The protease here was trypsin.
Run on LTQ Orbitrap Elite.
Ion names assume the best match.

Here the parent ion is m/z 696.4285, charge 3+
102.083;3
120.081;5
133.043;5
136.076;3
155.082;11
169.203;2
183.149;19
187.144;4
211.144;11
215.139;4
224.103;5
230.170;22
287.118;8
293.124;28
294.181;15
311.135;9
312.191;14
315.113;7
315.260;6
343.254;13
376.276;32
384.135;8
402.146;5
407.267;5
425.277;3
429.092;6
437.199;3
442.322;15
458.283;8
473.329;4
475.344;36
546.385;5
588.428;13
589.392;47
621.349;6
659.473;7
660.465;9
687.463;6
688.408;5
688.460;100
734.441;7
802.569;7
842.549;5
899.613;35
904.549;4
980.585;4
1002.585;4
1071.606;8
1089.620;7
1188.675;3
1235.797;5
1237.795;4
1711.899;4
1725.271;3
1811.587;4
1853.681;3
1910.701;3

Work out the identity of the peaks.
y1 = 376.276, y2 = 475.344, y3 = 588.428, y6 = 899.613, b1 = 343.254, b2 = 442.322, b3 = 589.392, b4 = 688.460, b9 = 1188.675, a1 = 315.260, a4 = 660.465, internal-PG = 155.082, internal-PL-CO = 183.149, internal-LT-CO = 187.144, internal-PL = 211.144, internal-LT = 215.139, internal-PLT-H2O = 294.181, internal-PLT = 312.191, internal-PGC[Carbamidomethyl] = 315.113, internal-PGC[Carbamidomethyl]S = 402.146, internal-PLTI = 425.277, immonium F = 120.081, immonium C(cam) = 133.043, cleaved tag = 230.170

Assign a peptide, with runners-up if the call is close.
[TMT6plex]-IVFVPGC[Carbamidomethyl]SVPLTIVK[TMT6plex] (0.99)

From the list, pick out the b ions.
b1, b2, b3, b4 and b9.

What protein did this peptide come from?
Arginine--tRNA ligase, cytoplasmic (Rars1, P40329), residues 363 to 377.